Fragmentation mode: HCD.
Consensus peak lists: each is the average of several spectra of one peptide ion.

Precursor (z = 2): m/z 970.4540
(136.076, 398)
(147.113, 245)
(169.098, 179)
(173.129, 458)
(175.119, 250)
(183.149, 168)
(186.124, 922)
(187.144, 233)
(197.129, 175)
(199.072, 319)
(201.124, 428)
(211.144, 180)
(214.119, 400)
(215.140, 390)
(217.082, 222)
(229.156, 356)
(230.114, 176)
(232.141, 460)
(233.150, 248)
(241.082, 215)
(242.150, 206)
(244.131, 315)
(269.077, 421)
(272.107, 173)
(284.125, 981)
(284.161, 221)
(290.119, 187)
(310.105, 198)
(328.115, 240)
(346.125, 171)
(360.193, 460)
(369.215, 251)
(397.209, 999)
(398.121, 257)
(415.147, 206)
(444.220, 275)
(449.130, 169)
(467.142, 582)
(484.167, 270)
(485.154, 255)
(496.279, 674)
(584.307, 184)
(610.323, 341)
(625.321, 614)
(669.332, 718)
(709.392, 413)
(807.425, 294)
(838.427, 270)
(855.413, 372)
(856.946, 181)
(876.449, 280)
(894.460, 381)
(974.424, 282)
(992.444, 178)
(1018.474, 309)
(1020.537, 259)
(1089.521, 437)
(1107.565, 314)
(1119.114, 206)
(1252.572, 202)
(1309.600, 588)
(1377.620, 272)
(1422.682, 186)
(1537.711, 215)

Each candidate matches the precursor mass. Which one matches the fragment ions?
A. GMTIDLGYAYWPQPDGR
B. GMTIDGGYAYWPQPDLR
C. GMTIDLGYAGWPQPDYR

A
Counting the matched b and y ions gives 12 for A, 5 for B and 9 for C.

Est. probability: 99%
Peaks accounted for: 175.119 -> y1, 232.141 -> y2, 444.220 -> y4, 669.332 -> y6, 855.413 -> y7, 1018.474 -> y8, 1089.521 -> y9, 1252.572 -> y10, 1309.600 -> y11, 1422.682 -> y12, 1537.711 -> y13, 290.119 -> b3, 272.107 -> b3-H2O, 136.076 -> immonium Y